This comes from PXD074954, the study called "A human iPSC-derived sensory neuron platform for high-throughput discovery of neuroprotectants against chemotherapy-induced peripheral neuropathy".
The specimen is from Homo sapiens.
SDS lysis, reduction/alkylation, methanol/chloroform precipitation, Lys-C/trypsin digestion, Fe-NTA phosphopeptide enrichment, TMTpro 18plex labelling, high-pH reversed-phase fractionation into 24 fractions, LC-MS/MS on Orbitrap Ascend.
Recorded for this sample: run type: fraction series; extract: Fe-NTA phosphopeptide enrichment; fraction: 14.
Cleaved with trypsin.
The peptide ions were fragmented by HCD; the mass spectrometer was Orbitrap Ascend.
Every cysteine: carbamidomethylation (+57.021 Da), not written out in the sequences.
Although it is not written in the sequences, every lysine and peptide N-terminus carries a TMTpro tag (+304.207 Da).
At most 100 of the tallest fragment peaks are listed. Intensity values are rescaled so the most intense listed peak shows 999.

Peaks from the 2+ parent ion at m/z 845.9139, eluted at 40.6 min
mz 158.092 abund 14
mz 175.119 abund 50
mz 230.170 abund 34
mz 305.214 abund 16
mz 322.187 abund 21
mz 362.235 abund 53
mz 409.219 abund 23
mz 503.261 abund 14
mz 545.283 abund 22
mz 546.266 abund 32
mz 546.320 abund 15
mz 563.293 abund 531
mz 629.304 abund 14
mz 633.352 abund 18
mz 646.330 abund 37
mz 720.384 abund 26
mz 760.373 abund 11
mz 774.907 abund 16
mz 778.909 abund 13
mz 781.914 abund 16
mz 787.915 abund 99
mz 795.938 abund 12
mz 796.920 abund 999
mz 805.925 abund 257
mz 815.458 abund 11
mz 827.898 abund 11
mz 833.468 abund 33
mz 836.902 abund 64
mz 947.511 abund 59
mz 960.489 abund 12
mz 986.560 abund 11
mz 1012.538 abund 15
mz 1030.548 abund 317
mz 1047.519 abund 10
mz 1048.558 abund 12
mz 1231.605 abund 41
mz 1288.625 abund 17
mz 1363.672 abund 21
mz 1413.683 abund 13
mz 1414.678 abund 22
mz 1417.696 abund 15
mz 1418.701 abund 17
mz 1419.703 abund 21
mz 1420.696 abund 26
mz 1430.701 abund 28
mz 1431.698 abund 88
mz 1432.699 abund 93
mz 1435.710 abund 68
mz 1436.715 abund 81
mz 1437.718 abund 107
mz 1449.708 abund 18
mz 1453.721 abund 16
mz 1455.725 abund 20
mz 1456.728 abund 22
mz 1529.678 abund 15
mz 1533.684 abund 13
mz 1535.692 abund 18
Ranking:
- GPSSSLNT[Phospho]PGSFR | 90%
PTMs: phosphorylation on T8 | Formula: C63[13C]7H113N18[15N]2O26P | Monoisotopic mass: 1689.8048 Da | Explained intensity: 66% | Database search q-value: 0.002 | Species: Homo sapiens | Precursor neutral mass: 1689.813 Da
Explained peaks: 796.920 (parent-98^2+), 563.293 (y5), 1030.548 (b8-98), 836.902 (parent-18^2+), 947.511 (b7), 362.235 (b1), 175.119 (y1), 1231.605 (y12-98), 646.330 (y6-98), 833.468 (b6), 546.266 (y5-17), 720.384 (b5), 409.219 (y3), 545.283 (y5-18), 322.187 (y2), 633.352 (b4), 305.214 (cleaved tag), 546.320 (b3), 158.092 (y1-17), 960.489 (y9-98), 760.373 (y7-98), 815.458 (b6-18), 1047.519 (y10-98)